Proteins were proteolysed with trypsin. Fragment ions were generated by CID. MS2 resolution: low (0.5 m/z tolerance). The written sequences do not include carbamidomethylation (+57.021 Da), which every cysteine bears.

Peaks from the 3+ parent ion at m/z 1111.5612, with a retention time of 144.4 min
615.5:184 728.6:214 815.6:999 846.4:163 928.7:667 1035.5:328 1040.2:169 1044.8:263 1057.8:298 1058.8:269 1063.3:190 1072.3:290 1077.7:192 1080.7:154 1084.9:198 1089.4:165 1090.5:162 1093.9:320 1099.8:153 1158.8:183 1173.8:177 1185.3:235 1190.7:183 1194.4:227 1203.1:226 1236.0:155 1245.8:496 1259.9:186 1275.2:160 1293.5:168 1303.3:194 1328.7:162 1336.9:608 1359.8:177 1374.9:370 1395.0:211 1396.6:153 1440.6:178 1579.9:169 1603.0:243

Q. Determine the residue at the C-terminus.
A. Residue: arginine (R).

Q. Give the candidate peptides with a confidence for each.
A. NDGM(+15.99)NISDTLIKDSPLDIESTEISINNLVR
ID confidence: 0.99
Alternatives: none

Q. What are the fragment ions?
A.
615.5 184 y5
728.6 214 y6
815.6 999 y7
846.4 163 b8-NH3
928.7 667 y8
1035.5 328 y28+++ or b19-H2O++
1040.2 169 ?
1044.8 263 b19++
1057.8 298 y9
1058.8 269 ?
1063.3 190 y19-H2O++
1072.3 290 y19++
1077.7 192 b10
1080.7 154 ?
1084.9 198 ?
1089.4 165 ?
1090.5 162 ?
1093.9 320 ?
1099.8 153 ?
1158.8 183 y10
1173.8 177 ?
1185.3 235 y21++
1190.7 183 b11
1194.4 227 b22-H2O++
1203.1 226 b22++
1236.0 155 y22++
1245.8 496 y11
1259.9 186 b23++
1275.2 160 ?
1293.5 168 y23++
1303.3 194 b24++
1328.7 162 ?
1336.9 608 y24++
1359.8 177 b25++
1374.9 370 y12
1395.0 211 ?
1396.6 153 ?
1440.6 178 ?
1579.9 169 b29++
1603.0 243 y14

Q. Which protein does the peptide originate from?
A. DUF4393 domain-containing protein (NWMN_0274, A0A0H3KFS4), residues 154 to 183.